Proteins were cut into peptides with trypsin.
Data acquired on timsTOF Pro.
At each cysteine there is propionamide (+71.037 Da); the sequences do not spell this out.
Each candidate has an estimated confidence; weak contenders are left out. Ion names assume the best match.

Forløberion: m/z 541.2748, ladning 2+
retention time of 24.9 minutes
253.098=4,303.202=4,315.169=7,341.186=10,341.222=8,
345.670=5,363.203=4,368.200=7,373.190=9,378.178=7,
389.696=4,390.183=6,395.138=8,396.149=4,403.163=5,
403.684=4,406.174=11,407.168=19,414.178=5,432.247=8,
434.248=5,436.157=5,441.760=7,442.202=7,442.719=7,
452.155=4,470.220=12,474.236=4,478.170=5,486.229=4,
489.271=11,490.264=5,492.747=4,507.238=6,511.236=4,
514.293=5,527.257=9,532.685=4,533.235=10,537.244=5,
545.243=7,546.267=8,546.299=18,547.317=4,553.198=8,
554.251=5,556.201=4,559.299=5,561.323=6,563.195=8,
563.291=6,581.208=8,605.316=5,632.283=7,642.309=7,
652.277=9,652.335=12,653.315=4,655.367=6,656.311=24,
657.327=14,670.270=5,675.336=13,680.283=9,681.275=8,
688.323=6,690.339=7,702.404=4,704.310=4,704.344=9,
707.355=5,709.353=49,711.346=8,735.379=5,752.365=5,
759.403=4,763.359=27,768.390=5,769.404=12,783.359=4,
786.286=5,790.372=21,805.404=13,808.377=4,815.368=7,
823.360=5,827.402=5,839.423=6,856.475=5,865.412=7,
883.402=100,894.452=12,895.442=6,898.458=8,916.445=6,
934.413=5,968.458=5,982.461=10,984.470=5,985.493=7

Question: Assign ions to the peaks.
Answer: 303.202 y3+, 432.247 y4+, 489.271 y5+, 652.335 y6+, 709.353 y7+, 883.402 y8+, 442.202 y8++, 982.461 y9+, 373.190 b3+, 632.283 b6-H2O+, 395.138 int. CGY

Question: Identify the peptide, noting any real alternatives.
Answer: VVCGYGEVGK, probability 99%